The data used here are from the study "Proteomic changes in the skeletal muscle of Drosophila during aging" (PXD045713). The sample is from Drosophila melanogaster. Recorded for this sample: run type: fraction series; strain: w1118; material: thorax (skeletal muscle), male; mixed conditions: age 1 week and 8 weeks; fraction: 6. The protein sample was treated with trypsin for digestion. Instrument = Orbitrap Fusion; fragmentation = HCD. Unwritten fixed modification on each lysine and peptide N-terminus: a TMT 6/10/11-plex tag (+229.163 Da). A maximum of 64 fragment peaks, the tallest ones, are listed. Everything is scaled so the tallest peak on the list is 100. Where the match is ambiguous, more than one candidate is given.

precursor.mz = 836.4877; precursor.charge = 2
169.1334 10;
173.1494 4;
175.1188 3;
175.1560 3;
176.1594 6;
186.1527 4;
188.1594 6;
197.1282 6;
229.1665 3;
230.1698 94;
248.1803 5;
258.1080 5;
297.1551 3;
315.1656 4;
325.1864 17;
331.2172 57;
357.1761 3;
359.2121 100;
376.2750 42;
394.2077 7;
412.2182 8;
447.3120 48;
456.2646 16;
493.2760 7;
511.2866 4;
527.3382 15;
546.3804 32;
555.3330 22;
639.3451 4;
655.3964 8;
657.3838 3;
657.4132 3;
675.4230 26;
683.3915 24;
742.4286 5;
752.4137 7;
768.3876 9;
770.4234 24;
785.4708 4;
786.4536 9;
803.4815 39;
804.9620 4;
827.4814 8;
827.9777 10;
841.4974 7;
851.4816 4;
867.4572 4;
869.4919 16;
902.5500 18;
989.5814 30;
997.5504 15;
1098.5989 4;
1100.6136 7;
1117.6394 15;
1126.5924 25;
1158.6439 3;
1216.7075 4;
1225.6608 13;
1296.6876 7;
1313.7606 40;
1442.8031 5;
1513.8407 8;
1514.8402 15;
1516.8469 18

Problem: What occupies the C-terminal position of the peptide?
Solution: K (lysine).

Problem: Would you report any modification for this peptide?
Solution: Nope.

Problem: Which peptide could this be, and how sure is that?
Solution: EPVQSVQEVAK
Chance of being right: 99%

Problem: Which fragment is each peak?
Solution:
- y1, 376.2750
- y2, 447.3120
- y3, 546.3804
- y4, 675.4230
- y5, 803.4815
- y6, 902.5500
- y7, 989.5814
- y8, 1117.6394
- y9, 1216.7075
- y10, 1313.7606
- y10++, 657.3838
- b1, 359.2121
- b2, 456.2646
- b3, 555.3330
- b4, 683.3915
- b5, 770.4234
- b6, 869.4919
- b7, 997.5504
- b8, 1126.5924
- b9, 1225.6608
- b10, 1296.6876
- y4-H2O, 657.4132
- y5-H2O, 785.4708
- y5-NH3, 786.4536
- y8-NH3, 1100.6136
- b5-H2O, 752.4137
- b6-H2O, 851.4816
- a1, 331.2172
- a3, 527.3382
- a4, 655.3964
- a5, 742.4286
- a6, 841.4974
- a8, 1098.5989
- prec-H2O++, 827.4814
- prec-NH3++, 827.9777
- internal PV-CO, 169.1334
- internal PV, 197.1282
- internal QE, 258.1080
- internal VQS-H2O, 297.1551
- internal VQS, 315.1656
- internal PVQ, 325.1864
- internal VQE, 357.1761
- internal PVQS, 412.2182
- internal PVQSV, 511.2866
- internal PVQSVQ, 639.3451
- cleaved tag, 230.1698

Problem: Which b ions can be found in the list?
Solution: b1, b2, b3, b4, b5, b6, b7, b8, b9 and b10.

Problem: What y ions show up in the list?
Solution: y1, y2, y3, y4, y5, y6, y7, y8, y9 and y10.

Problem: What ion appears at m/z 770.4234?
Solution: The peak at m/z 770.4234 comes from b5, that is, the first 5 residues (EPVQS), charge 1+.